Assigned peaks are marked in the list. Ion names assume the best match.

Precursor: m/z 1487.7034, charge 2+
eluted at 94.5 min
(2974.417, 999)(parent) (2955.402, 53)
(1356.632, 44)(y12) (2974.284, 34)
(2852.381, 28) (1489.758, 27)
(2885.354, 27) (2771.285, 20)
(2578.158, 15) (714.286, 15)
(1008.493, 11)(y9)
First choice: ISVVWNDDSSSTLTIYNANIDDAGIYK
Confidence: toss-up
Neutral mass: 2973.392 Da

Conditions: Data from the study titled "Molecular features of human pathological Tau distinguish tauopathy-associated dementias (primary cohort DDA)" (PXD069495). Sampled organism(s): Homo sapiens. Sample conditions: material: cerebral cortex; clinical group: chronic traumatic encephalopathy; extract: sarkosyl-insoluble fraction. Digestion of the proteins employed trypsin. The data come from timsTOF Pro.